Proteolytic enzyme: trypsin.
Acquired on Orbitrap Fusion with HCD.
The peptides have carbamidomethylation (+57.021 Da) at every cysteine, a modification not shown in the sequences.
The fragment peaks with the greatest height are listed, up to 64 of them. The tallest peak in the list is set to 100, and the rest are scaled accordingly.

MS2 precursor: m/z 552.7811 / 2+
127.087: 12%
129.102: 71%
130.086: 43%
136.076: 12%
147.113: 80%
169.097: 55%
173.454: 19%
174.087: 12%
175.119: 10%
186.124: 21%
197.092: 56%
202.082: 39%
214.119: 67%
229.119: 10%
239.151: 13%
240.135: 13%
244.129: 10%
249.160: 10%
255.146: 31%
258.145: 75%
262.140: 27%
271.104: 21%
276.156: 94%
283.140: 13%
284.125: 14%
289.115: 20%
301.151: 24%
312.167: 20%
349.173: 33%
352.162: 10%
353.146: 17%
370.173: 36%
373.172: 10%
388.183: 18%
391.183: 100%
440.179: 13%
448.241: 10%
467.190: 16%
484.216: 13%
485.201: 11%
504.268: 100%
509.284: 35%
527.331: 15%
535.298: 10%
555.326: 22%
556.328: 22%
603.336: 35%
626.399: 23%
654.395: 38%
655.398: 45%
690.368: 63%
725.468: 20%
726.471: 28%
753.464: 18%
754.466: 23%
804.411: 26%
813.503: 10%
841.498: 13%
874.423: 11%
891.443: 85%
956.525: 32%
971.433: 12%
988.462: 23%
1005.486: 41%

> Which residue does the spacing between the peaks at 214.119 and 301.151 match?
Taking the difference yields 87.032, in agreement with serine (S), residue mass 87.032.

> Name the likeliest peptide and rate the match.
VNSNSVIDEK - very strong

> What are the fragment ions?
y1 (147.113) | y2 (276.156) | y3 (391.183) | y4 (504.268) | y5 (603.336) | y6 (690.368) | y7 (804.411) | y8 (891.443) | y9 (1005.486) | b2 (214.119) | b3 (301.151) | y1-H2O (129.102) | y1-NH3 (130.086) | y2-H2O (258.145) | y3-H2O (373.172) | y8-NH3 (874.423) | y9-NH3 (988.462) | b2-NH3 (197.092) | b3-H2O (283.140) | b3-NH3 (284.125) | b5-H2O (484.216) | b5-NH3 (485.201) | a2 (186.124) | int(NS-CO) (174.087) | int(NS) (202.082) | int(ID) (229.119) | int(SNS-H2O) (271.104) | int(SNS) (289.115) | int(SNSV) (388.183)
Probably mixed in: VREGIVVSDK, charge 2, m/z 551.32; its peaks: y2 (262.140) | y3 (349.173) | y4 (448.241) | b5 (555.326) | b6 (654.395) | b7 (753.464)